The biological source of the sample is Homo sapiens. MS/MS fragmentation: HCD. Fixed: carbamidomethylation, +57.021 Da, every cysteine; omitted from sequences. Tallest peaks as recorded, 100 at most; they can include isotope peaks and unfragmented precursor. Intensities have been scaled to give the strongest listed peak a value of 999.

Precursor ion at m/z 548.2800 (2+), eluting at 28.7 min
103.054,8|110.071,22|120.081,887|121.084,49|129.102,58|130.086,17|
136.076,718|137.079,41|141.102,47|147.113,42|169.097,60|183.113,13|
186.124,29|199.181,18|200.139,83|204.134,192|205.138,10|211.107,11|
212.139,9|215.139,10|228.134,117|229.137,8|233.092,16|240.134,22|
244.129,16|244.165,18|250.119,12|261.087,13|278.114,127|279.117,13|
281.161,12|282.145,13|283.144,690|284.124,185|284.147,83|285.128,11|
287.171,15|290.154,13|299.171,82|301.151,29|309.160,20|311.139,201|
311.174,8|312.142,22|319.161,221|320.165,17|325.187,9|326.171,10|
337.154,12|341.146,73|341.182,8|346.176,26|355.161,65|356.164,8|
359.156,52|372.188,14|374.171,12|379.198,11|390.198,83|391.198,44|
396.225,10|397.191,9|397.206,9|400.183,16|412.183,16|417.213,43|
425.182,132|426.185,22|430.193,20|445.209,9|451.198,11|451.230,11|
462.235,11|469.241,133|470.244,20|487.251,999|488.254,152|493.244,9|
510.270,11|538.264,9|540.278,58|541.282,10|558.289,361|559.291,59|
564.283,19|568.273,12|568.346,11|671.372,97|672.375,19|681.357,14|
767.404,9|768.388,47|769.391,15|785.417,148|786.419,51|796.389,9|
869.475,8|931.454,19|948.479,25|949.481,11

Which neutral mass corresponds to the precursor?
1094.545 Da, calculated as (m/z − 1.00728) × 2.

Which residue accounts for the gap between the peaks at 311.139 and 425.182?
Measured gap 114.043 versus residue mass 114.043: a match to asparagine (N).

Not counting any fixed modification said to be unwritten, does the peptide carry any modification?
None to report.

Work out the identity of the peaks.
147.113	y1 +K
204.134	y2 +G
319.161	y3 +D
390.198	y4 +A
487.251	y5 +P
244.129	y5++
558.289	y6 +A
671.372	y7 +L
785.417	y8 +N
948.479	y9 +Y
311.139	b2 +FY
425.182	b3 +N
538.264	b4 +L
129.102	y1-H2O
130.086	y1-NH3
186.124	y2-H2O
301.151	y3-H2O
372.188	y4-H2O
469.241	y5-H2O
540.278	y6-H2O
767.404	y8-H2O
768.388	y8-NH3
931.454	y9-NH3
283.144	a2
397.191	a3
510.270	a4
141.102	internal AP-CO
169.097	internal AP
200.139	internal NL-CO
228.134	internal NL
240.134	internal APA
250.119	internal YN-CO
278.114	internal YN
284.124	internal PAD
299.171	internal NLA
341.146	internal PADG
355.161	internal APAD
391.198	internal YNL
396.225	internal NLAP
462.235	internal YNLA
120.081	imm F
136.076	imm Y
121.084	imm F isotope
137.079	imm Y isotope
205.138	y2 isotope
229.137	internal NL isotope
279.117	internal YN isotope
284.147	a2 isotope
285.128	internal PAD isotope
312.142	b2 isotope
320.165	y3 isotope
356.164	internal APAD isotope
426.185	b3 isotope
470.244	y5-H2O isotope
488.254	y5 isotope
541.282	y6-H2O isotope
559.291	y6 isotope
672.375	y7 isotope
769.391	y8-NH3 isotope
786.419	y8 isotope
949.481	y9 isotope

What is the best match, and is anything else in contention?
1. FYNLAPADGK: 0.99

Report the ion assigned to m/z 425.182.
Peak at m/z 425.182, assigned b3: the first 3 residues (FYN), charge 1+.

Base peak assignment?
At m/z 487.251 the ion is y5, which denotes the last 5 residues (PADGK), charge 1+.